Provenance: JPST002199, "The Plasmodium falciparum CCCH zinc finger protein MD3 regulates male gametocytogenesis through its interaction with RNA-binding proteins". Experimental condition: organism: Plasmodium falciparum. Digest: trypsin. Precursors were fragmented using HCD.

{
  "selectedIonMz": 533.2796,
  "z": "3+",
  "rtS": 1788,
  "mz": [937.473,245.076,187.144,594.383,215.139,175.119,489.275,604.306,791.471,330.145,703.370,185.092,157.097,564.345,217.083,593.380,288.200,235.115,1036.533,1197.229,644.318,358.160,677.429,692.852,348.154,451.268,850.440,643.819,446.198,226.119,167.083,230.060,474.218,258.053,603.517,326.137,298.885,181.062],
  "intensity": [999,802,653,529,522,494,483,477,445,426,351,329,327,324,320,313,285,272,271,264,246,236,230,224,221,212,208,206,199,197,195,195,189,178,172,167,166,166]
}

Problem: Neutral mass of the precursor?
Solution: In daltons, 1596.817, from (m/z − 1.00728) × 3.

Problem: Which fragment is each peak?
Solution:
ion	m/z
y8	937.473
a2	187.144
b2	215.139
y4	489.275
y5	604.306
PSY-H2O internal	330.145
y6	703.370
y9	1036.533
y11(2+) M+1	644.318
PSY internal	348.154
y7	850.440
y11(2+)	643.819

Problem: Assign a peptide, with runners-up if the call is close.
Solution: ITPSYVSFVDGERK
Conf.: 0.99
Other candidates: none in contention

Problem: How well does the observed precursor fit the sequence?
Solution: Taking 533.2789 as the calculated m/z, the error equals +1.4 ppm.